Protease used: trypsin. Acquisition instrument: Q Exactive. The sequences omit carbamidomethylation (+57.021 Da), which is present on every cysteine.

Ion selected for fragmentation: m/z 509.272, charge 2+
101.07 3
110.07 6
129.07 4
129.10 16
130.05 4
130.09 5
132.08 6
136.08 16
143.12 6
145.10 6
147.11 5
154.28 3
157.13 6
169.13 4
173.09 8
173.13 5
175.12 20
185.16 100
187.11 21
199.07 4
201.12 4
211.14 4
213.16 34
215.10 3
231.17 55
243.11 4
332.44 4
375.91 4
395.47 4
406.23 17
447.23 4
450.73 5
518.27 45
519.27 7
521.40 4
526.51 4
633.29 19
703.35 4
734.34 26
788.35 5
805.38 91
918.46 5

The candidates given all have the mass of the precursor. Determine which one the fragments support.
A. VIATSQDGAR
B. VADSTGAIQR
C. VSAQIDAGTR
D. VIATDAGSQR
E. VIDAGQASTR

The answer is VIATDAGSQR, option D.

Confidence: 99%
Fragment assignments: {"imm Q": 101.07, "int AG": 129.07, "int AT-CO": 145.10, "int AT": 173.09, "y1": 175.12, "a2": 185.16, "b2": 213.16, "y4": 447.23, "y9-H2O^2": 450.73, "y5": 518.27, "y6": 633.29, "y7": 734.34, "y8-NH3": 788.35, "y8": 805.38, "y9": 918.46}